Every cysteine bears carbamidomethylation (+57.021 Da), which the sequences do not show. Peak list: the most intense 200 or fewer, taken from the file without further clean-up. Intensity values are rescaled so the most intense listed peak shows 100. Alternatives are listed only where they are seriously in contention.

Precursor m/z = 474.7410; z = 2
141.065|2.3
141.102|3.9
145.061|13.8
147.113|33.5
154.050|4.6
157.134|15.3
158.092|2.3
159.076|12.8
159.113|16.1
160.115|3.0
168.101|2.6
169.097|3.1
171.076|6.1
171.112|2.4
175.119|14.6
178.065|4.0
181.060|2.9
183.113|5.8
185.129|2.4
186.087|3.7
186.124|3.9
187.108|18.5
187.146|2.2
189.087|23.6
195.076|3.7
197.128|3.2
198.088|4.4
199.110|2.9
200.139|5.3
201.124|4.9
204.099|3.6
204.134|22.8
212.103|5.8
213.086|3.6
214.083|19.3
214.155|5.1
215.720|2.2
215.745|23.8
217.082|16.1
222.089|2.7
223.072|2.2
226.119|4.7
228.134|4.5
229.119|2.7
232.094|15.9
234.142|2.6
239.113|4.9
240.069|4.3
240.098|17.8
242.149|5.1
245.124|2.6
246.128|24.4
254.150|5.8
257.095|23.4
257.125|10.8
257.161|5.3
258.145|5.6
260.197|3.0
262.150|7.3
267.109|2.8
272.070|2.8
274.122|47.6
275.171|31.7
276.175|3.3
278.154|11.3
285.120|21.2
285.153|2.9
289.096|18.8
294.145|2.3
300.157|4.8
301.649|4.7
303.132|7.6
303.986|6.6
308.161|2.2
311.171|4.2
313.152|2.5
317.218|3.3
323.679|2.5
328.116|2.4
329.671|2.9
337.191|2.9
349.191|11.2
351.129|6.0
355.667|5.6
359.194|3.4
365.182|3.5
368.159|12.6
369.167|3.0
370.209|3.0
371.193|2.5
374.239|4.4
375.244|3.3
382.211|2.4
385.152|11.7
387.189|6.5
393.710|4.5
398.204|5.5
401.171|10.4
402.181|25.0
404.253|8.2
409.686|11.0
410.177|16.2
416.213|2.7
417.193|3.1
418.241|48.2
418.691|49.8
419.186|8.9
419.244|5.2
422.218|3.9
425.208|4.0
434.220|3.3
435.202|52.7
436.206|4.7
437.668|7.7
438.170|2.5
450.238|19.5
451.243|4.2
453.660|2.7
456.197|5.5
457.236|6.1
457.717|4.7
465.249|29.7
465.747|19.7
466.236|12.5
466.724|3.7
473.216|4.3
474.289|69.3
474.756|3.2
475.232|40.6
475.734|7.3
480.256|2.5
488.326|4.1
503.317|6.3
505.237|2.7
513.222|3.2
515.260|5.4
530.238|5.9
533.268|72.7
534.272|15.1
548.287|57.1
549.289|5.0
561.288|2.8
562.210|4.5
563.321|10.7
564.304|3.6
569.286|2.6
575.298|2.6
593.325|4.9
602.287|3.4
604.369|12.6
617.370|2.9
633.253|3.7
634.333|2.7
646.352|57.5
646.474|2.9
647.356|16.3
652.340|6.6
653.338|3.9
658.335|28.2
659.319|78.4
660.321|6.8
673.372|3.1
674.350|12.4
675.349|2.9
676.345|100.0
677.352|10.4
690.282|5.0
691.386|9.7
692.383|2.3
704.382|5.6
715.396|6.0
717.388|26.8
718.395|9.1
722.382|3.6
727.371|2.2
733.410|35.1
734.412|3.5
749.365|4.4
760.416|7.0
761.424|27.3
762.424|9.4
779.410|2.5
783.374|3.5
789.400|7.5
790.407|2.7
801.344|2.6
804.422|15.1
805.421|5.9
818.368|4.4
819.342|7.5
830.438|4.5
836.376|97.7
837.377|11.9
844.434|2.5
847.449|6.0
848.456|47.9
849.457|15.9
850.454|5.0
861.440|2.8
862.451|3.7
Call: SGSALDGVSR, confident
Modifications: none; Chemical formula: C37H65N13O16; Bond coverage: 8 of 9; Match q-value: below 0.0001; Protein match: Solute carrier family 4 member 1 adaptor protein (SLC4A1AP, F1MR50); Neutral mass: 947.467 Da
Ions assigned: 145.06 (b2); 158.09 (y1-NH3); 175.12 (y1); 204.10 (a3); 214.08 (b3-H2O); 232.09 (b3); 245.12 (y2-NH3); 262.15 (y2); 285.12 (b4-H2O); 300.16 (int ALD); 303.13 (b4); 323.68 (y6++); 359.19 (y7++); 387.19 (int SALD); 393.71 (y8-H2O++); 398.20 (b5-H2O); 416.21 (b5); 418.24 (y4); 419.24 (y4 13C); 422.22 (y9-H2O++); 515.26 (y5-H2O); 533.27 (y5); 534.27 (y5 13C); 646.35 (y6); 647.36 (y6 13C); 717.39 (y7); 718.40 (y7 13C); 804.42 (y8); 805.42 (y8 13C); 861.44 (y9)
Probably co-isolated: LCQLCAGK/2 at m/z 475.23, with 147.11 (y1); 204.13 (y2); 274.12 (b2); 275.17 (y3); 402.18 (b3); 435.20 (y4); 548.29 (y5); 676.35 (y6); 836.38 (y7)

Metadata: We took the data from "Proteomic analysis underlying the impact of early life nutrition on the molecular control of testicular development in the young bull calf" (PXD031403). Taxonomy: Bos taurus. Recorded for this sample: material: testes parenchyma. Digest: trypsin. The measurements used Q Exactive as the mass spectrometer and HCD for fragmentation.